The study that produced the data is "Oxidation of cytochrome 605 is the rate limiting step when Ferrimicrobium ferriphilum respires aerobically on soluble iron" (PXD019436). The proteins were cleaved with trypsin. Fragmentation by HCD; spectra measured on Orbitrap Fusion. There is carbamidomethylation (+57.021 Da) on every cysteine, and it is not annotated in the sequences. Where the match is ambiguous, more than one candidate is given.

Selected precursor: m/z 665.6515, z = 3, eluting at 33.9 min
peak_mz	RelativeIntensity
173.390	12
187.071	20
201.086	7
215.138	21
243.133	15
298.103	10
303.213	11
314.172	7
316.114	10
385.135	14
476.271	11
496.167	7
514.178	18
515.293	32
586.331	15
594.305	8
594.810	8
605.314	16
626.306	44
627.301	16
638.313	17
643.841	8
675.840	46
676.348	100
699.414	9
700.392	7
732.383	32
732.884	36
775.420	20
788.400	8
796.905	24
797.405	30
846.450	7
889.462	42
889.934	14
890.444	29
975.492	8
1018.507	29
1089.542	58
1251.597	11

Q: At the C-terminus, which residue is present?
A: That is lysine (K).

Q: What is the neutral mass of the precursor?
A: 1993.933 Da = 3 × (m/z − 1.00728).

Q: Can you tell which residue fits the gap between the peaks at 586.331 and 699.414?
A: The spacing of 113.083 matches leucine or isoleucine (L/I), whose residue mass is 113.084.

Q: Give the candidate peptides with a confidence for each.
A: ESGEELVFEEM(ox)LAPDRK (confidence 99%)

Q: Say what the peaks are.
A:
303.21 y2
515.29 y4
586.33 y5
699.41 y6
846.45 y7
975.49 y8
1251.60 y10
626.31 y10(2+)
675.84 y11(2+)
732.38 y12(2+)
796.91 y13(2+)
889.93 y15(2+)
594.31 y10-CH4SO(2+)
643.84 y11-CH4SO(2+)
385.14 b4-H2O
514.18 b5-H2O
298.10 GEE-H2O internal
316.11 GEE internal
594.81 y10-CH4SO(2+)+i
732.88 y12(2+)+i
797.41 y13(2+)+i
Probably co-isolated: ELAENVAESLEK/2 at m/z 666.34, with b2 243.13, b3 314.17, y4 476.27, y5 605.31, y6 676.35, y7 775.42, y8 889.46, y9 1018.51, y10 1089.54